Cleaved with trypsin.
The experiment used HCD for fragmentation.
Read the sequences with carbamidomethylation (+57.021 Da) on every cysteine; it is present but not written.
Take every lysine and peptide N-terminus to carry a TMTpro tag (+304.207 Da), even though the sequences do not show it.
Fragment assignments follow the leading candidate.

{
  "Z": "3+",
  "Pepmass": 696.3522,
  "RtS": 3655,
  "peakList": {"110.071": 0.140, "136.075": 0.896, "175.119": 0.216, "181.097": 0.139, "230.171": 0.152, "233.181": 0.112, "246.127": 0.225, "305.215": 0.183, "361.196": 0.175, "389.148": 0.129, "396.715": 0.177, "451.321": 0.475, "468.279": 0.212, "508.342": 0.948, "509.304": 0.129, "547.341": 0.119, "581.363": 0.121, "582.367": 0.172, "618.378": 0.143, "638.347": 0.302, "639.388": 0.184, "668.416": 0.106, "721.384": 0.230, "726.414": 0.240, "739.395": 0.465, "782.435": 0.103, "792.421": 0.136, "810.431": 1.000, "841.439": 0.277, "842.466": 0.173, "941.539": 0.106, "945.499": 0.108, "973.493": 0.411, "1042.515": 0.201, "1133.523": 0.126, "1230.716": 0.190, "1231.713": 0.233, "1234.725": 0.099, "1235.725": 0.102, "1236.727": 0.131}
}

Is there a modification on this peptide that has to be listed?
No.

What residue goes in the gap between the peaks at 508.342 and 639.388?
The gap amounts to 131.046; the matching residue is methionine (M) at residue mass 131.040.

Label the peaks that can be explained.
ion	m/z
y1	451.321
y2	508.342
y3	639.388
y4	726.414
y5	841.439
b2	509.304
b3	638.347
b4	739.395
b5	810.431
b6	973.493
b7	1133.523
b4-H2O	721.384
b5-H2O	792.421
a5	782.435
a6	945.499
int CID	389.148
imm. Y	136.075
cleaved tag	305.215

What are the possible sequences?
GFETAYCIDSMGK, very strong, 99%

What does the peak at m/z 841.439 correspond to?
The signal at m/z 841.439 is annotated y5: the last 5 residues (DSMGK), charge 1+.

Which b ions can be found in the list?
b2, b3, b4, b5, b6 and b7.

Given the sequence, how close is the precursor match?
Using the theoretical m/z of 696.3526, one obtains an error of -0.6 ppm.

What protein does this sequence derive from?
N-acetylgalactosaminyltransferase 7 (GALNT7, Q86SF2), residues 539 to 551.